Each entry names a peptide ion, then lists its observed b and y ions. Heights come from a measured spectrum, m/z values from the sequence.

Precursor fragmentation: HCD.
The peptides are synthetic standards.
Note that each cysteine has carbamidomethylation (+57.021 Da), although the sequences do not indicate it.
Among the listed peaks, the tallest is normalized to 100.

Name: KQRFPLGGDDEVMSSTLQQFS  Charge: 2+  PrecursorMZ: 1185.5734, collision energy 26
106.0499	2	y_1
253.1183	4	y_2
381.1768	9	y_3
413.2619	7	b_3
509.2354	12	y_4
560.3303	8	b_4
622.3195	5	y_5
723.3672	3	y_6
770.4672	11	b_6
810.3992	4	y_7
827.4886	3	b_7
874.9172	6	b_16 2+
897.4312	4	y_8
931.4593	15	b_17 2+
995.4886	56	b_18 2+
999.5370	17	b_9
1028.4717	8	y_9
1059.5178	93	b_19 2+
1114.5640	16	b_10
1121.5259	10	y_20 2+
1133.0520	100	b_20 2+
1243.6066	4	b_11
1342.6750	7	b_12
1473.7155	5	b_13

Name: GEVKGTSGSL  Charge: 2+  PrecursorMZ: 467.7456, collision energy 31
132.1019	100	y_1
187.0713	44	b_2
219.1339	47	y_2
276.1554	3	y_3
286.1397	9	b_3
330.1716	2	b_7 2+
363.1874	2	y_4
402.1983	3	b_9 2+
464.2351	2	y_5
471.2562	6	b_5
521.2566	4	y_6
572.3038	14	b_6
649.3515	26	y_7
659.3359	10	b_7
716.3574	23	b_8
748.4199	31	y_8
803.3893	21	b_9

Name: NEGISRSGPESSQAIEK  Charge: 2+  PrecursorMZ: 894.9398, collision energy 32
147.1128	35	y_1
244.0928	15	b_2
276.1554	98	y_2
301.1143	17	b_3
389.2395	46	y_3
460.2766	42	y_4
601.2758	10	b_12 2+
657.3315	12	b_6
665.3051	38	b_13 2+
700.8237	100	b_14 2+
762.3992	12	y_7
773.3970	79	y_15 2+
801.3849	17	b_8
821.8870	12	b_16 2+
988.4946	10	y_9
1027.4803	50	b_10
1114.5123	13	b_11
1201.5443	17	b_12
1329.6029	31	b_13
1400.6400	40	b_14
1513.7241	48	b_15